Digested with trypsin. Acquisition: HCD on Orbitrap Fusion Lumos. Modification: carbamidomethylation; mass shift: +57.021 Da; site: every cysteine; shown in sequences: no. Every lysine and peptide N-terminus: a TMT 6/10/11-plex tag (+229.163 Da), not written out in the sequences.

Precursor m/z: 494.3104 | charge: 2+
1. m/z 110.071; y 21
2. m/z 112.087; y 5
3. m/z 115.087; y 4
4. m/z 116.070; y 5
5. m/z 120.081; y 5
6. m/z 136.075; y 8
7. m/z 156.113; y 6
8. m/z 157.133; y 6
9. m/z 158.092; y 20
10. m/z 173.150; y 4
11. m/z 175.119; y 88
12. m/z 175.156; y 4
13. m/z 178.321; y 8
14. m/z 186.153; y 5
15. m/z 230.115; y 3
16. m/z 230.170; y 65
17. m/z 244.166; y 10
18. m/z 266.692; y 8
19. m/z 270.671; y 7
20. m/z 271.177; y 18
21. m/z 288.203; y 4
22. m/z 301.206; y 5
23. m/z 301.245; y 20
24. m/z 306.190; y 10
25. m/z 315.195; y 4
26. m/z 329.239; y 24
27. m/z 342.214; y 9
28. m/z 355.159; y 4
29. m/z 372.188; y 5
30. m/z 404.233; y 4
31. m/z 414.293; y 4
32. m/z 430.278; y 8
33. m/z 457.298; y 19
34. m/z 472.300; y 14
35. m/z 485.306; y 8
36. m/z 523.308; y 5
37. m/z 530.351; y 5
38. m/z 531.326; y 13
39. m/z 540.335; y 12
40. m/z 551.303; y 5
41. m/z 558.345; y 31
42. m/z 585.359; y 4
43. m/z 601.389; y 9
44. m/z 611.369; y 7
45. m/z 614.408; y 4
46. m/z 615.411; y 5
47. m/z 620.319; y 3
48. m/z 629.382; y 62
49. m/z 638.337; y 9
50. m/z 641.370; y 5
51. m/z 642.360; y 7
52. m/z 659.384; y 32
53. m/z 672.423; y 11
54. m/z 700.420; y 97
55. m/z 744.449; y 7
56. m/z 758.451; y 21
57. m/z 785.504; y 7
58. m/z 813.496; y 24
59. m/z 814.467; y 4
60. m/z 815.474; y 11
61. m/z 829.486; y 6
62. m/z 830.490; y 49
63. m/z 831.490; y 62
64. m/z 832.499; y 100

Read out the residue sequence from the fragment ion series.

The precursor at m/z 494.3104, charge 2+, has a neutral mass of 986.606 Da.

The y series goes from the C-terminus, and its starting value is water plus a proton (19.018):
y1 175.119: +156.101 = R
y2 288.203: +113.084 = L/I
y4 430.278: +142.075 = maybe A + A
y5 531.326: +101.048 = T
y6 659.384: +128.058 = Q
The last y ion falls 328.23 short of MH+, which corresponds to V with the terminal +229.16

From the N-terminus, the b series, with one proton (1.007) as its origin:
b1 329.239: +328.232 = V with the terminal +229.16
b2 457.298: +128.059 = Q
b3 558.345: +101.047 = T
b4 629.382: +71.037 = A
b5 700.420: +71.038 = A
b6 813.496: +113.076 = L/I
From the last b ion to the whole peptide (MH+ - H2O): 156.11 = R

We match the spectrum to VQTAALR, calculated mass 986.608 Da. Telling L from I takes more than these masses.

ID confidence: almost certain, 99%
Peak labels: 112.09: immonium R-NH3, 158.09: y1-NH3, 175.12: y1, 230.12: int QT, 230.17: tag ion, 271.18: y2-NH3, 288.20: y2, 301.25: a1, 329.24: b1, 342.21: y3-NH3, 372.19: int QTAA, 430.28: y4, 457.30: b2, 485.31: precursor-H2O 2+, 530.35: a3, 531.33: y5, 540.34: b3-H2O, 558.35: b3, 601.39: a4, 611.37: b4-H2O, 629.38: b4, 641.37: y6-H2O, 642.36: y6-NH3, 659.38: y6, 672.42: a5, 700.42: b5, 785.50: a6, 813.50: b6